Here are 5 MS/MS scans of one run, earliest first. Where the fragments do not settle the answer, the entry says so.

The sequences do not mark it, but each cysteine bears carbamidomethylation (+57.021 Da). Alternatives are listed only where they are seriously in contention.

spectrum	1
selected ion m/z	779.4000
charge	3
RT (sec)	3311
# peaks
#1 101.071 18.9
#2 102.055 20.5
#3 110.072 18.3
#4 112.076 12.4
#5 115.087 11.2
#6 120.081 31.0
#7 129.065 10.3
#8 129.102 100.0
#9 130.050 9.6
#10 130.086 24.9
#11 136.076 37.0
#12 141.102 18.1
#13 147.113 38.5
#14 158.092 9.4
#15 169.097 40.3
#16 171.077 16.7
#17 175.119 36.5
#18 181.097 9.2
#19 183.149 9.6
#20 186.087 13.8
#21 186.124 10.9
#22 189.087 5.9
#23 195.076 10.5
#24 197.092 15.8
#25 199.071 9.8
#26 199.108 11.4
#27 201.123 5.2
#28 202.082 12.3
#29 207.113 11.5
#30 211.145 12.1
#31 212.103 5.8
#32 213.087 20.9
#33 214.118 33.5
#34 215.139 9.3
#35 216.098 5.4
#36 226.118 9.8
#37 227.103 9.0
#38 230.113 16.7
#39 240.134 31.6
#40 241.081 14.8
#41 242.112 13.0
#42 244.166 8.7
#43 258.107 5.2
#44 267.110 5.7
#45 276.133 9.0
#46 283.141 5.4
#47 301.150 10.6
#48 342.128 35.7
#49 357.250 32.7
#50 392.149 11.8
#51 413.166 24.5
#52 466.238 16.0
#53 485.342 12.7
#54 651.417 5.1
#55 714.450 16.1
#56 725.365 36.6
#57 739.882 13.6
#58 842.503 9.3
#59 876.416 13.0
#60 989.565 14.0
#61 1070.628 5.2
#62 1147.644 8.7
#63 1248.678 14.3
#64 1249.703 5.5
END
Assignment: VNSTANAETQATSAFQTQKPLK at M+1 (65%) / VNSTAN(+0.98)AETQATSAFQTQKPLK (15%) / VNSTANAETQ(+0.98)ATSAFQTQKPLK (10%)
Fragment assignments (top candidate): 129.102 (y1-18); 147.113 (y1); 214.118 (b2); 357.250 (y3); 120.081 (imm F); 130.086 (y1-17); 102.055 (imm E); 101.071 (imm Q); 714.450 (y6); 197.092 (b2-17); 1248.678 (y11); 989.565 (y8); 485.342 (y4); 186.124 (a2); 301.150 (b3); 842.503 (y7); 1147.644 (y10); 283.141 (b3-18)

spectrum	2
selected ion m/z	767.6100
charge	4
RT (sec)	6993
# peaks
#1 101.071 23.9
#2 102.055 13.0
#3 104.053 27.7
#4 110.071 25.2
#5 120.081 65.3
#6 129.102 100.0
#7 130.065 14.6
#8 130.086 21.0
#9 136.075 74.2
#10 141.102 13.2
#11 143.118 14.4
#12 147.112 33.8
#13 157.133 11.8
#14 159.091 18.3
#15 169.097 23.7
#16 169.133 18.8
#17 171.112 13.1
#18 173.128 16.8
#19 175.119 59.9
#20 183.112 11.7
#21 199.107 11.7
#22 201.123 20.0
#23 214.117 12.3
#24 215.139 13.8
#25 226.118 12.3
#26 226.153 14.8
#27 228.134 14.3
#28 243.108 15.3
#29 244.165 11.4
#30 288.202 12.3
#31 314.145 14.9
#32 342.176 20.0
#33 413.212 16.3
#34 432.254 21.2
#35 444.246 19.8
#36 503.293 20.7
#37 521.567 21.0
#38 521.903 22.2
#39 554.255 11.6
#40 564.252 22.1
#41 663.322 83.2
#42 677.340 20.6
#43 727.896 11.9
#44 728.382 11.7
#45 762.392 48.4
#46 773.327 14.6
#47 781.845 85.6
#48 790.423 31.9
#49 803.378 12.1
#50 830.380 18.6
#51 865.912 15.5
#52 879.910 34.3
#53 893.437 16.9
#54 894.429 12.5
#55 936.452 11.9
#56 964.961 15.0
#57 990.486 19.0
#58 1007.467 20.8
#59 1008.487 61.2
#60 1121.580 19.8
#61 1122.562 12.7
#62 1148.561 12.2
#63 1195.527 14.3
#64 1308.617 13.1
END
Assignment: KVCNDRNHYNFNPVIGMNMVCAGSLR at M+1 (90%)
Fragment assignments: 781.845 (b12^2+); 663.322 (y6); 136.075 (imm Y); 120.081 (imm F); 175.119 (y1); 762.392 (y7); 879.910 (b14^2+); 104.053 (imm M); 110.071 (imm H); 521.903 (b12^3+ iso1); 432.254 (y4); 521.567 (b12^3+); 1007.467 (y9); 503.293 (y5); 201.123 (internal SL); 830.380 (b13^2+); 893.437 (y8); 173.128 (internal SL-28); 243.108 (b4-17^2+); 964.961 (b16^2+); 773.327 (b12-17^2+); 143.118 (internal IG-28); 1195.527 (y11); 171.112 (internal IG); 1308.617 (y12); 288.202 (y2); 936.452 (b15^2+); 183.112 (internal SL-18)

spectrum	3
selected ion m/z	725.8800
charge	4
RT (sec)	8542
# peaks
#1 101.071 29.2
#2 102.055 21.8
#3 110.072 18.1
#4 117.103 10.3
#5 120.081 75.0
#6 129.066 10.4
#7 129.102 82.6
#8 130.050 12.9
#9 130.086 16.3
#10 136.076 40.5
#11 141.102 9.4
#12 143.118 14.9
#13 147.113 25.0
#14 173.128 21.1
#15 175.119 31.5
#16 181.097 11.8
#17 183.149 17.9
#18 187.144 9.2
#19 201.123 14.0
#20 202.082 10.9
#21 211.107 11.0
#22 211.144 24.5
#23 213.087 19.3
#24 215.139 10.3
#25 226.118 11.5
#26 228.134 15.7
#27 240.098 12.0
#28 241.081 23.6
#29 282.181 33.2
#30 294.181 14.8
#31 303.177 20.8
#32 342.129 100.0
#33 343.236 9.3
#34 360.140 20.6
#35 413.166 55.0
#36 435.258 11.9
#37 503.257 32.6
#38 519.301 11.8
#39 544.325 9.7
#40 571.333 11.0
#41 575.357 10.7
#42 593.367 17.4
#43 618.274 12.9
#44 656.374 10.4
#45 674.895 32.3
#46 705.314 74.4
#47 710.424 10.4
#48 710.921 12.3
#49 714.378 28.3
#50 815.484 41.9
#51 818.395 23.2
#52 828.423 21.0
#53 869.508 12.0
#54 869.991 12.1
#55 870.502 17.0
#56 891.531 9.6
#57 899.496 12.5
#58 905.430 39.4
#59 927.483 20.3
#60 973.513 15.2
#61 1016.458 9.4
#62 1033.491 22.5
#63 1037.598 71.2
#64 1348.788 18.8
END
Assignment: LRSEIDNVKKQISNLQ(+0.98)QSISDAEQR (65%) / LRSEIDNVKKQISNLQQSISDAEQR at M+1 (25%) / LRSEIDNVKKQISN(+0.98)LQQSISDAEQR (5%)
Fragment assignments (top candidate): 705.314 (y6); 905.430 (y8); 503.257 (y4); 175.119 (y1); 101.071 (imm Q); 714.378 (b6); 818.395 (y7); 1033.491 (y9); 102.055 (imm E); 828.423 (b7); 303.177 (y2); 927.483 (b8); 618.274 (y5); 899.496 (a8); 869.991 (b15^2+); 656.374 (b11^2+); 1016.458 (y9-17)

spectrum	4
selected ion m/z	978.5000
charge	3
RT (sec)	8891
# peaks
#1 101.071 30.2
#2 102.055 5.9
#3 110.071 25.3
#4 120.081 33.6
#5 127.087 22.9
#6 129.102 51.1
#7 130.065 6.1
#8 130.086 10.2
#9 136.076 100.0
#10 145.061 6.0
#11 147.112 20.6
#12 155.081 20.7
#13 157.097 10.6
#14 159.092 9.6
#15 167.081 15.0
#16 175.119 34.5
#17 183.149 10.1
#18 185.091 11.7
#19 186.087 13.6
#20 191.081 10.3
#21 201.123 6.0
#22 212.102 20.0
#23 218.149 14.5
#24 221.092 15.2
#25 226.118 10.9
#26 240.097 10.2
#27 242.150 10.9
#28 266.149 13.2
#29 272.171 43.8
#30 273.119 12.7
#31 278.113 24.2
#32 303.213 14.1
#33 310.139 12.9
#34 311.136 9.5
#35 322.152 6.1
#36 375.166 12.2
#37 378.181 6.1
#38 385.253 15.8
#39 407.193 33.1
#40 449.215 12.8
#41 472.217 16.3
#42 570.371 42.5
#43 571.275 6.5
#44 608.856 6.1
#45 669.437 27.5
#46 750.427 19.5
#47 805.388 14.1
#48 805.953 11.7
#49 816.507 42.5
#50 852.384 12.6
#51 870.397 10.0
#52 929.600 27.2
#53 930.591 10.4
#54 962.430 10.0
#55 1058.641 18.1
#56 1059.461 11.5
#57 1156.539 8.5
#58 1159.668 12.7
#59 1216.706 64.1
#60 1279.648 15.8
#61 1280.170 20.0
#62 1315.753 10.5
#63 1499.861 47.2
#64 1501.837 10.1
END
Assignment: YGGPPPDSVYSGQQPSVGTEIFVGKIPR at M+1 (90%)
Fragment assignments: 136.076 (imm Y); 1216.706 (y11); 129.102 (internal VG-28); 1499.861 (y14); 272.171 (y2); 570.371 (y5); 816.507 (y7); 175.119 (y1); 120.081 (imm F); 407.193 (internal PPPD); 101.071 (imm Q); 669.437 (y6); 929.600 (y8); 278.113 (b3); 127.087 (internal GP-28); 155.081 (internal GP); 212.102 (internal GGP); 750.427 (y14^2+); 1058.641 (y9); 472.217 (b5); 385.253 (y3); 1279.648 (y24^2+); 221.092 (b2); 167.081 (internal PS-18); 186.087 (internal GQ); 310.139 (internal PPD); 273.119 (internal SGQ); 1159.668 (y10); 852.384 (b9-18); 375.166 (b4); 805.953 (y15-17^2+); 185.091 (internal PS); 226.118 (internal QP); 157.097 (internal VG); 1315.753 (y12); 870.397 (b9); 571.275 (internal PSVGTE); 608.856 (y11^2+); 145.061 (internal SG); 102.055 (imm E)

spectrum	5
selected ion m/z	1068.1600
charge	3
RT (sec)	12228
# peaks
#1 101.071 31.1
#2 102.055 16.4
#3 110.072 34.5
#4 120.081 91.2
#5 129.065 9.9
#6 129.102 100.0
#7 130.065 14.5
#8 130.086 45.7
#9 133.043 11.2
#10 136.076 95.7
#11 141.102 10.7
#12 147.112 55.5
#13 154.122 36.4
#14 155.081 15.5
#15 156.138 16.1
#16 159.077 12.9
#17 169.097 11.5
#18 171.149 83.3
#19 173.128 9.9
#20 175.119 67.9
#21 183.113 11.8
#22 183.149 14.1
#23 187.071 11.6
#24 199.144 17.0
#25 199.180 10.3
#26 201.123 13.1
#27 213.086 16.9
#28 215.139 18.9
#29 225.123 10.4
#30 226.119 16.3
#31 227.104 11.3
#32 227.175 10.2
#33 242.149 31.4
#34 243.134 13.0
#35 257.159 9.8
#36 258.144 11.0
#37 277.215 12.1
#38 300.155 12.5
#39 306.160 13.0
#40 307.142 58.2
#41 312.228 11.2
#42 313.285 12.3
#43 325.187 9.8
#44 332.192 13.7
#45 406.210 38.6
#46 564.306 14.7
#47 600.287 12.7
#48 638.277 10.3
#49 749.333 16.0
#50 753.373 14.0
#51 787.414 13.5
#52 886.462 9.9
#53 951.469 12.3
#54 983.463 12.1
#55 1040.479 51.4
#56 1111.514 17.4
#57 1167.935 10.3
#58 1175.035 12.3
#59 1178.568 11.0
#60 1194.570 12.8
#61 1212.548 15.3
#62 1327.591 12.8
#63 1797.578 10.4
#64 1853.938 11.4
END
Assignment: KQVEVDCQQCMLEILDTAGTEQFTAMR at M+1 (85%)
Fragment assignments: 120.081 (b2-18^2+); 175.119 (y1); 1040.479 (y9); 101.071 (imm Q); 1111.514 (y10); 102.055 (imm E); 1212.548 (y11); 753.373 (y6); 306.160 (y2); 1327.591 (y12); 1194.570 (y11-18); 983.463 (y8); 133.043 (imm C(cam)); 638.277 (b10^2+); 257.159 (b2)

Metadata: This sample is of Homo sapiens origin. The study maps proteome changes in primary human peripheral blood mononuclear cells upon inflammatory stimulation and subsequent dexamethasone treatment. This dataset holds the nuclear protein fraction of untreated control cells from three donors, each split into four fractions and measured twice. Sample conditions: material: peripheral blood mononuclear cells; treatment: untreated control; extract: nuclear proteins; method: Q Exactive LC-MS/MS. The peptides come from proteins digested with trypsin. Fragmentation technique: HCD.